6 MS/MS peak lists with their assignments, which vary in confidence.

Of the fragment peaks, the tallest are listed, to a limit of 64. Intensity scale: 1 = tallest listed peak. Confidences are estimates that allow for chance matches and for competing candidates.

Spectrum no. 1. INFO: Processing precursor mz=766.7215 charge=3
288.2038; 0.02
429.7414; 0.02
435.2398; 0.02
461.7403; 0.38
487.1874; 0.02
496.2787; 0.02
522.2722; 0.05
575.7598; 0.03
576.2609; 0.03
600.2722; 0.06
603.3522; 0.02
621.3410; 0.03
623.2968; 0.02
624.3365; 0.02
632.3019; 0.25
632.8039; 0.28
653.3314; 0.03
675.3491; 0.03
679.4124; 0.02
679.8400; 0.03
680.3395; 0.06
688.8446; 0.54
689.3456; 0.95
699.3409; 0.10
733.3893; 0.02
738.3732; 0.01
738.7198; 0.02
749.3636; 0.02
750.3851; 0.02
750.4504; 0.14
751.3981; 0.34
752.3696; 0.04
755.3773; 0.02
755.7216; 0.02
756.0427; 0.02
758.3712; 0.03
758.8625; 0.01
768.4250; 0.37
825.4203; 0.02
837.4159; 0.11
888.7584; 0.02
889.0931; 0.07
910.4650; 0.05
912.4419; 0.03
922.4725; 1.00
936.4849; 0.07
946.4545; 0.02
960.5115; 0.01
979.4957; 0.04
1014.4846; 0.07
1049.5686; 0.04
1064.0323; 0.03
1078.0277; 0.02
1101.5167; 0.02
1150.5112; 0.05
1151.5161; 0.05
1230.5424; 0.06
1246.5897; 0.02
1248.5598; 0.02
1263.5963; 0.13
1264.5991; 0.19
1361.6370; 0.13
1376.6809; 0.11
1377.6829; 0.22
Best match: no reliable match

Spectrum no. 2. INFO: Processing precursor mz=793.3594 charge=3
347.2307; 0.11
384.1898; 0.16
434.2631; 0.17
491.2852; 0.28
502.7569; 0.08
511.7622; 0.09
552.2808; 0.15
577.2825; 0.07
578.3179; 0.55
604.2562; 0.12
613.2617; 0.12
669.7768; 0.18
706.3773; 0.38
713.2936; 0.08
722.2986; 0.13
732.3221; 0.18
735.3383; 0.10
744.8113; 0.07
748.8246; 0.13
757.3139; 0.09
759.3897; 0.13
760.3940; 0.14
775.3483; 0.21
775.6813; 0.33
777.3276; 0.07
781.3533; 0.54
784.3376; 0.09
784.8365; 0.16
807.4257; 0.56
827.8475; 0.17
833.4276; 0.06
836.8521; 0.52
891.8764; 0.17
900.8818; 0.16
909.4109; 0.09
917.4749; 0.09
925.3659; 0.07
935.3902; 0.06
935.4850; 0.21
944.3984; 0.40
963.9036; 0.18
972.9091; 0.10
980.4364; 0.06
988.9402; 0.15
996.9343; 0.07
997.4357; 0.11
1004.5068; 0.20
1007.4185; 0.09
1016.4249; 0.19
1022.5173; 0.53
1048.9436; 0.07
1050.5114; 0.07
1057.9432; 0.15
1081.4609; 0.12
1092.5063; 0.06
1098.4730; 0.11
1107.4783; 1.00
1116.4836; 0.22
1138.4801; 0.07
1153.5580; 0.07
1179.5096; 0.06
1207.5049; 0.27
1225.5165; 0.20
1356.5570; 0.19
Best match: APNTPAS[+27.9949]GANGDGSMSQTQSGSTVK (very likely, 85%); anything else (long shot, 15%)
Formula: C93H152N30O41S
From protein: Protease 1 (P15636)
Residues: 287-311
Peaks accounted for:
347.2307; 0.11 y3
384.1898; 0.16 b4
434.2631; 0.17 y4
491.2852; 0.28 y5
502.7569; 0.08 y10-H2O²⁺
511.7622; 0.09 y10²⁺
552.2808; 0.15 b6
577.2825; 0.07 y11²⁺
578.3179; 0.55 y6
604.2562; 0.12 none
613.2617; 0.12 none
669.7768; 0.18 none
706.3773; 0.38 y7
713.2936; 0.08 none
722.2986; 0.13 none
732.3221; 0.18 none
735.3383; 0.10 y15²⁺
744.8113; 0.07 none
748.8246; 0.13 none
757.3139; 0.09 none
759.3897; 0.13 none
760.3940; 0.14 none
775.3483; 0.21 none
775.6813; 0.33 none
777.3276; 0.07 none
781.3533; 0.54 none
784.3376; 0.09 none
784.8365; 0.16 none
807.4257; 0.56 y8
827.8475; 0.17 none
833.4276; 0.06 none
836.8521; 0.52 none
891.8764; 0.17 none
900.8818; 0.16 none
909.4109; 0.09 b10
917.4749; 0.09 y9-H2O
925.3659; 0.07 none
935.3902; 0.06 none
935.4850; 0.21 y9
944.3984; 0.40 none
963.9036; 0.18 none
972.9091; 0.10 none
980.4364; 0.06 none
988.9402; 0.15 y21-H2O²⁺
996.9343; 0.07 none
997.4357; 0.11 none
1004.5068; 0.20 y10-H2O
1007.4185; 0.09 none
1016.4249; 0.19 none
1022.5173; 0.53 y10
1048.9436; 0.07 none
1050.5114; 0.07 none
1057.9432; 0.15 none
1081.4609; 0.12 b12
1092.5063; 0.06 none
1098.4730; 0.11 none
1107.4783; 1.00 none
1116.4836; 0.22 none
1138.4801; 0.07 b13
1153.5580; 0.07 y11
1179.5096; 0.06 none
1207.5049; 0.27 b14-H2O
1225.5165; 0.20 b14
1356.5570; 0.19 b15

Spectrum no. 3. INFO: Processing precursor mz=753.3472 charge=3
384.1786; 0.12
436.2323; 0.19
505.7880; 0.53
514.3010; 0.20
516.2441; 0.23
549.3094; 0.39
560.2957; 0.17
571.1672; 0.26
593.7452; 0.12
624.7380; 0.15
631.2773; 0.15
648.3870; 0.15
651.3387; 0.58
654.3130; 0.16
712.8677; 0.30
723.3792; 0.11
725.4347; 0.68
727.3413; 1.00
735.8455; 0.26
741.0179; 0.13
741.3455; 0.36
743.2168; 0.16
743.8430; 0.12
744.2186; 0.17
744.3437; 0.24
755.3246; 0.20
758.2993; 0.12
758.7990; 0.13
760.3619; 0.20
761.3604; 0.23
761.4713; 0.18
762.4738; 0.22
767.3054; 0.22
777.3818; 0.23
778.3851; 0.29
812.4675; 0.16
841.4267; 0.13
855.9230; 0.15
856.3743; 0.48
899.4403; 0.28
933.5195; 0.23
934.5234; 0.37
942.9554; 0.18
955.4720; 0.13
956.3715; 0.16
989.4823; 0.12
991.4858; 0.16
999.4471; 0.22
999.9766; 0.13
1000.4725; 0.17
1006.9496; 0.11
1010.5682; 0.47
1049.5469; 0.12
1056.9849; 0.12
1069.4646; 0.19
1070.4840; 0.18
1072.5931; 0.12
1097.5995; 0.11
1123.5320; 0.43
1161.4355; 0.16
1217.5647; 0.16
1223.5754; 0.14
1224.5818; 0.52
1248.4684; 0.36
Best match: GSDNSSYDEALSPTSPGPLSVR with a sodium ion in place of a proton (+21.982 Da) (unlocalised) (toss-up, 40%); anything else (toss-up, 60%)
Peaks accounted for:
384.1786; 0.12 none
436.2323; 0.19 none
505.7880; 0.53 y10²⁺
514.3010; 0.20 none
516.2441; 0.23 none
549.3094; 0.39 y11²⁺
560.2957; 0.17 none
571.1672; 0.26 none
593.7452; 0.12 none
624.7380; 0.15 none
631.2773; 0.15 none
648.3870; 0.15 none
651.3387; 0.58 none
654.3130; 0.16 none
712.8677; 0.30 none
723.3792; 0.11 none
725.4347; 0.68 y7
727.3413; 1.00 none
735.8455; 0.26 none
741.0179; 0.13 none
741.3455; 0.36 none
743.2168; 0.16 none
743.8430; 0.12 none
744.2186; 0.17 none
744.3437; 0.24 none
755.3246; 0.20 none
758.2993; 0.12 none
758.7990; 0.13 none
760.3619; 0.20 none
761.3604; 0.23 none
761.4713; 0.18 none
762.4738; 0.22 none
767.3054; 0.22 none
777.3818; 0.23 none
778.3851; 0.29 none
812.4675; 0.16 y8
841.4267; 0.13 none
855.9230; 0.15 y16²⁺
856.3743; 0.48 none
899.4403; 0.28 y17²⁺
933.5195; 0.23 none
934.5234; 0.37 none
942.9554; 0.18 y18²⁺
955.4720; 0.13 none
956.3715; 0.16 none
989.4823; 0.12 none
991.4858; 0.16 none
999.4471; 0.22 none
999.9766; 0.13 y19²⁺
1000.4725; 0.17 y19²⁺+i
1006.9496; 0.11 none
1010.5682; 0.47 y10
1049.5469; 0.12 none
1056.9849; 0.12 none
1069.4646; 0.19 none
1070.4840; 0.18 none
1072.5931; 0.12 none
1097.5995; 0.11 y11
1123.5320; 0.43 none
1161.4355; 0.16 b11
1217.5647; 0.16 none
1223.5754; 0.14 none
1224.5818; 0.52 none
1248.4684; 0.36 b12

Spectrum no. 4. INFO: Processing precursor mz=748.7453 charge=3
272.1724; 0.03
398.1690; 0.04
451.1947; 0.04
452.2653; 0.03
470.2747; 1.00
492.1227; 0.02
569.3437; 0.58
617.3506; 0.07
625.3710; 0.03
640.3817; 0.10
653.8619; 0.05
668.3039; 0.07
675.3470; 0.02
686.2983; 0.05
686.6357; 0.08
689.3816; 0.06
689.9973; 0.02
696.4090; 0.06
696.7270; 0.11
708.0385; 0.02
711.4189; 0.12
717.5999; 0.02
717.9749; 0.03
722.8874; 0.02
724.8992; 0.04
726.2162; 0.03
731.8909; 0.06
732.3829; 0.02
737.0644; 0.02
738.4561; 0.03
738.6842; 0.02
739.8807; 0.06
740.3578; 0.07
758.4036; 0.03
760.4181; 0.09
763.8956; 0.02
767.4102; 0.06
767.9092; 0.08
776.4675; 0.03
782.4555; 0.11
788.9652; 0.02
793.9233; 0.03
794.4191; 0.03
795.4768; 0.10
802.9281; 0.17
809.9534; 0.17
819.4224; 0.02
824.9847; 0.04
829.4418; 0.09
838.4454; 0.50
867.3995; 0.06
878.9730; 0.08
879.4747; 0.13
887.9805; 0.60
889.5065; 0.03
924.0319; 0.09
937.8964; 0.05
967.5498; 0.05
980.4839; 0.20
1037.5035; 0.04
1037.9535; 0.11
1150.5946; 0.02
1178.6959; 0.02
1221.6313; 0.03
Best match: [+27.9949]-QPGSAQAQALGLAQLAAAVPTPR (very likely, 90%)
Formula: C97H162N30O31
From protein: Polyhomeotic-like protein 1 (Phc1, Q64028)
Residues: 539-561
Peaks accounted for:
272.1724; 0.03 y2
398.1690; 0.04 b4
451.1947; 0.04 b5-H2O
452.2653; 0.03 y4-H2O
470.2747; 1.00 y4
492.1227; 0.02 none
569.3437; 0.58 y5
617.3506; 0.07 none
625.3710; 0.03 none
640.3817; 0.10 y6
653.8619; 0.05 none
668.3039; 0.07 b7
675.3470; 0.02 none
686.2983; 0.05 none
686.6357; 0.08 none
689.3816; 0.06 none
689.9973; 0.02 none
696.4090; 0.06 none
696.7270; 0.11 y22³⁺
708.0385; 0.02 none
711.4189; 0.12 y7
717.5999; 0.02 none
717.9749; 0.03 none
722.8874; 0.02 none
724.8992; 0.04 none
726.2162; 0.03 none
731.8909; 0.06 none
732.3829; 0.02 none
737.0644; 0.02 none
738.4561; 0.03 none
738.6842; 0.02 none
739.8807; 0.06 none
740.3578; 0.07 none
758.4036; 0.03 none
760.4181; 0.09 none
763.8956; 0.02 none
767.4102; 0.06 none
767.9092; 0.08 none
776.4675; 0.03 none
782.4555; 0.11 y8
788.9652; 0.02 y16²⁺
793.9233; 0.03 none
794.4191; 0.03 none
795.4768; 0.10 none
802.9281; 0.17 none
809.9534; 0.17 none
819.4224; 0.02 none
824.9847; 0.04 none
829.4418; 0.09 none
838.4454; 0.50 none
867.3995; 0.06 b9
878.9730; 0.08 none
879.4747; 0.13 none
887.9805; 0.60 none
889.5065; 0.03 none
924.0319; 0.09 y19²⁺
937.8964; 0.05 none
967.5498; 0.05 y20²⁺
980.4839; 0.20 b10
1037.5035; 0.04 b11
1037.9535; 0.11 none
1150.5946; 0.02 b12
1178.6959; 0.02 none
1221.6313; 0.03 b13

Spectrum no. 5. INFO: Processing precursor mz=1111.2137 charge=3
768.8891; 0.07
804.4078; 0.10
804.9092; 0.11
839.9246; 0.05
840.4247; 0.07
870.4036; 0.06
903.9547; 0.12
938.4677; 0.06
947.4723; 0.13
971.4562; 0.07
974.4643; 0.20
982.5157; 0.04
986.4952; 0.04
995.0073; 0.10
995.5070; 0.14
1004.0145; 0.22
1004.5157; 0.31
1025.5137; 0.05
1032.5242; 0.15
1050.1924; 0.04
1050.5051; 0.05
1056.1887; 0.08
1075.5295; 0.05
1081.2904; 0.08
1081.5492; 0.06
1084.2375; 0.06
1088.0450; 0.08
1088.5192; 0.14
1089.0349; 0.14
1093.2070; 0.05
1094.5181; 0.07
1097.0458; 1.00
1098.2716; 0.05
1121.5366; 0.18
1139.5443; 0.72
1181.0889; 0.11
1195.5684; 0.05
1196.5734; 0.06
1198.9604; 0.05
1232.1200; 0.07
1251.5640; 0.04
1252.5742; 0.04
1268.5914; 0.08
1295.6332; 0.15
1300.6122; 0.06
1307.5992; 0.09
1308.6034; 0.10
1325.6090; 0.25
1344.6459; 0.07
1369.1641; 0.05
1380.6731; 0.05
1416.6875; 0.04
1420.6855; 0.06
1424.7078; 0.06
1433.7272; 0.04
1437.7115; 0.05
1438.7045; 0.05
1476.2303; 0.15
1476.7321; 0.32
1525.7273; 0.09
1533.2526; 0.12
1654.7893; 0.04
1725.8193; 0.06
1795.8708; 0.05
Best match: FNQAIAHPGEMVGALAAQSLGEPATQM[+15.9949]TLNTF (very likely, 90%)
Formula: C145H227N39O47S2
From protein: DNA-directed RNA polymerase II subunit RPB1 (Polr2a, P08775)
Residues: 1076-1107
Peptide ends: one end was not made by the enzyme
Peaks accounted for:
768.8891; 0.07 b15²⁺
804.4078; 0.10 b16²⁺
804.9092; 0.11 b16²⁺+i
839.9246; 0.05 b17²⁺
840.4247; 0.07 b17²⁺+i
870.4036; 0.06 y7
903.9547; 0.12 b18²⁺
938.4677; 0.06 b19-H2O²⁺
947.4723; 0.13 b19²⁺
971.4562; 0.07 y8
974.4643; 0.20 none
982.5157; 0.04 none
986.4952; 0.04 none
995.0073; 0.10 b20-H2O²⁺
995.5070; 0.14 b20-NH3²⁺
1004.0145; 0.22 b20²⁺
1004.5157; 0.31 b20²⁺+i
1025.5137; 0.05 none
1032.5242; 0.15 b21²⁺
1050.1924; 0.04 none
1050.5051; 0.05 none
1056.1887; 0.08 none
1075.5295; 0.05 none
1081.2904; 0.08 none
1081.5492; 0.06 none
1084.2375; 0.06 none
1088.0450; 0.08 b22-H2O²⁺
1088.5192; 0.14 none
1089.0349; 0.14 none
1093.2070; 0.05 none
1094.5181; 0.07 none
1097.0458; 1.00 b22²⁺
1098.2716; 0.05 none
1121.5366; 0.18 y10-H2O
1139.5443; 0.72 y10
1181.0889; 0.11 b24²⁺
1195.5684; 0.05 none
1196.5734; 0.06 none
1198.9604; 0.05 none
1232.1200; 0.07 none
1251.5640; 0.04 y11-NH3
1252.5742; 0.04 y11-NH3+i
1268.5914; 0.08 y11
1295.6332; 0.15 b12
1300.6122; 0.06 none
1307.5992; 0.09 y12-H2O
1308.6034; 0.10 y12-H2O+i
1325.6090; 0.25 y12
1344.6459; 0.07 none
1369.1641; 0.05 b27²⁺
1380.6731; 0.05 none
1416.6875; 0.04 none
1420.6855; 0.06 y13-H2O
1424.7078; 0.06 none
1433.7272; 0.04 none
1437.7115; 0.05 none
1438.7045; 0.05 y13
1476.2303; 0.15 b29²⁺
1476.7321; 0.32 b29²⁺+i
1525.7273; 0.09 y14
1533.2526; 0.12 b30²⁺
1654.7893; 0.04 none
1725.8193; 0.06 none
1795.8708; 0.05 y17

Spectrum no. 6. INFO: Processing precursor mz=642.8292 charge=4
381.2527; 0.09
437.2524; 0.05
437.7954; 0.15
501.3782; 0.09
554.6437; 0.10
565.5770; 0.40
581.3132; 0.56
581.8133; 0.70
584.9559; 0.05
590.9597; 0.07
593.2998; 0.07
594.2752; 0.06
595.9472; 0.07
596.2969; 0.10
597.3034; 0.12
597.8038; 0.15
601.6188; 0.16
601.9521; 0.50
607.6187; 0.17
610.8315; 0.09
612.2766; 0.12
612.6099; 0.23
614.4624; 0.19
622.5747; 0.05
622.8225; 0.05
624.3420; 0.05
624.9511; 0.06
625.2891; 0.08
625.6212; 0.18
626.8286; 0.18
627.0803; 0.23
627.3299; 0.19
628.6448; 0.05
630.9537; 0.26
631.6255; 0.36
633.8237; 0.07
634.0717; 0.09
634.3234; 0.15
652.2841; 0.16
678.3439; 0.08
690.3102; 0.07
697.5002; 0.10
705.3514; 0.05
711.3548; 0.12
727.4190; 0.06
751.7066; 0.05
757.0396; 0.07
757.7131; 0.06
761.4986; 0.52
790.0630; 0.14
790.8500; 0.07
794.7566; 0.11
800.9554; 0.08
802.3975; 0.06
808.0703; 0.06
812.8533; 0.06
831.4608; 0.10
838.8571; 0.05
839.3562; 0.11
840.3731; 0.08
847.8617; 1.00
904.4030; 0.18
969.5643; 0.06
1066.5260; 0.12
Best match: SIVHPSYNSNTLNNDIM[+15.9949]LIKLK + a calcium ion in place of two protons (+37.947 Da) (site open) (toss-up, 40%); anything else (toss-up, 60%)
Peaks accounted for:
381.2527; 0.09 y6²⁺
437.2524; 0.05 b4
437.7954; 0.15 y7²⁺
501.3782; 0.09 y4
554.6437; 0.10 none
565.5770; 0.40 none
581.3132; 0.56 none
581.8133; 0.70 none
584.9559; 0.05 none
590.9597; 0.07 none
593.2998; 0.07 none
594.2752; 0.06 none
595.9472; 0.07 none
596.2969; 0.10 none
597.3034; 0.12 none
597.8038; 0.15 none
601.6188; 0.16 none
601.9521; 0.50 none
607.6187; 0.17 none
610.8315; 0.09 none
612.2766; 0.12 none
612.6099; 0.23 none
614.4624; 0.19 y5
622.5747; 0.05 none
622.8225; 0.05 none
624.3420; 0.05 none
624.9511; 0.06 none
625.2891; 0.08 none
625.6212; 0.18 none
626.8286; 0.18 parent-CH4SO⁴⁺
627.0803; 0.23 parent-CH4SO⁴⁺+i
627.3299; 0.19 parent-CH4SO⁴⁺+2i
628.6448; 0.05 none
630.9537; 0.26 none
631.6255; 0.36 none
633.8237; 0.07 none
634.0717; 0.09 none
634.3234; 0.15 none
652.2841; 0.16 none
678.3439; 0.08 none
690.3102; 0.07 none
697.5002; 0.10 y6-CH4SO
705.3514; 0.05 b13-H2O²⁺
711.3548; 0.12 y18³⁺
727.4190; 0.06 none
751.7066; 0.05 none
757.0396; 0.07 y19³⁺
757.7131; 0.06 none
761.4986; 0.52 y6
790.0630; 0.14 y20³⁺
790.8500; 0.07 none
794.7566; 0.11 none
800.9554; 0.08 none
802.3975; 0.06 none
808.0703; 0.06 b21³⁺
812.8533; 0.06 none
831.4608; 0.10 none
838.8571; 0.05 b15-H2O²⁺
839.3562; 0.11 b15-NH3²⁺
840.3731; 0.08 none
847.8617; 1.00 b15²⁺
904.4030; 0.18 b16²⁺
969.5643; 0.06 none
1066.5260; 0.12 y18²⁺

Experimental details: The analysed material came from Mus musculus. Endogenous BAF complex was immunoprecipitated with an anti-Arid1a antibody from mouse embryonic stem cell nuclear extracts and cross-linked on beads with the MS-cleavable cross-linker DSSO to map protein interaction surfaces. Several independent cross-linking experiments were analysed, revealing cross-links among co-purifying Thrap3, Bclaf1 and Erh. Digestion of the proteins employed trypsin. Spectra were acquired by CID fragmentation; the instrument was Orbitrap Fusion Lumos.